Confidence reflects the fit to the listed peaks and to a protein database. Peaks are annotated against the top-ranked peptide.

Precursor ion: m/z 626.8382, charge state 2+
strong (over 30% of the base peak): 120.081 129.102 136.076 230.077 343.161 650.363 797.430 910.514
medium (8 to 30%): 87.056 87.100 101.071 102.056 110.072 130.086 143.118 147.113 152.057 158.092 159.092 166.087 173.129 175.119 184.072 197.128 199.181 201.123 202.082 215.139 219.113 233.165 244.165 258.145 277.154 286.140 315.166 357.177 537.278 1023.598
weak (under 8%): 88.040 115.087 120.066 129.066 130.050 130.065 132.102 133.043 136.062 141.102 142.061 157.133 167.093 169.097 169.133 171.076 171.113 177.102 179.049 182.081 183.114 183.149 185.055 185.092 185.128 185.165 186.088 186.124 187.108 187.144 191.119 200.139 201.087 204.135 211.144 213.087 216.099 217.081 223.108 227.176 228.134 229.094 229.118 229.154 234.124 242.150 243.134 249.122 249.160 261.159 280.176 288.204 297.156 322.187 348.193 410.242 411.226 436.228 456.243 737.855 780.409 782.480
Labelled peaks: 175.119 is y1 +R | 322.187 is y2 +F | 436.228 is y3 +N | 537.278 is y4 +T | 650.363 is y5 +L | 797.430 is y6 +F | 910.514 is y7 +L | 1023.598 is y8 +L | 230.077 is b2 +(cam)-GD | 343.161 is b3 +L | 456.243 is b4 +L | 158.092 is y1-NH3 | 780.409 is y6-NH3 | 87.056 is a1 | 202.082 is a2 | 315.166 is a3 | 187.144 is int LT-CO | 197.128 is int LT-H2O | 199.181 is int LL-CO | 201.123 is int DL-CO | 215.139 is int LT | 216.099 is int TN | 227.176 is int LL | 229.118 is int DL | 233.165 is int LF-CO | 261.159 is int LF | 88.040 is immonium D | 120.081 is immonium F
Candidate: (cam)-GDLLFLTNFR
Match confidence: favoured
Precursor neutral mass: 1251.662 Da

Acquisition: The sample was obtained from Mus musculus. The sample: strain: NOD; material: pancreatic islets. Protease used: trypsin. Instrument for these spectra: timsTOF. Charge deconvolution was applied to those fragments whose charge was readable.